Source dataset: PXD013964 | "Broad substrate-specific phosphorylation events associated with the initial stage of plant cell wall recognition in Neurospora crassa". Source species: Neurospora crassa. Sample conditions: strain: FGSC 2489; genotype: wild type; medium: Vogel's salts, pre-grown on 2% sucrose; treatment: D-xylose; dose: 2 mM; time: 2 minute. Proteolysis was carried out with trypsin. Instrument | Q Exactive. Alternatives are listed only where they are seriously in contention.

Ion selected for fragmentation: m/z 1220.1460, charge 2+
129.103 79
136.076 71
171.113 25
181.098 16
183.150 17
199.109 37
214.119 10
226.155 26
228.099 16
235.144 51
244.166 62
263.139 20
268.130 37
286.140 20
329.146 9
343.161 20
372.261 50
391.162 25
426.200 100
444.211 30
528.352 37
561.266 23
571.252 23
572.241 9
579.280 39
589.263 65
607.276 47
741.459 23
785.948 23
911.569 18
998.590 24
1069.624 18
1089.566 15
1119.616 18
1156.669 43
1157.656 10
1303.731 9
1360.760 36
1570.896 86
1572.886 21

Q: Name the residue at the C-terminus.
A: K, that is, lysine.

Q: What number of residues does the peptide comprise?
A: It contains 24 residues.

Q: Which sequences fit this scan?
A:
#1 YVPTSGTYPLGFSASGINVGVKPK - secure

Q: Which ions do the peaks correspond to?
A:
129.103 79 y1-H2O
136.076 71 imm(Y)
171.113 25 int LG
181.098 16 int PT-H2O
183.150 17 unknown
199.109 37 int PT
214.119 10 int NV
226.155 26 y2-H2O
228.099 16 unknown
235.144 51 a2
244.166 62 y2
263.139 20 b2
268.130 37 int PTS-H2O
286.140 20 int PTS
329.146 9 unknown
343.161 20 int PTSG
372.261 50 y3
391.162 25 unknown
426.200 100 unknown
444.211 30 int PTSGT
528.352 37 y5
561.266 23 unknown
571.252 23 unknown
572.241 9 unknown
579.280 39 unknown
589.263 65 unknown
607.276 47 int PTSGTY
741.459 23 y7
785.948 23 y16^2
911.569 18 y9
998.590 24 y10
1069.624 18 unknown
1089.566 15 b22-H2O^2
1119.616 18 unknown
1156.669 43 y12
1157.656 10 unknown
1303.731 9 y13
1360.760 36 y14
1570.896 86 y16
1572.886 21 unknown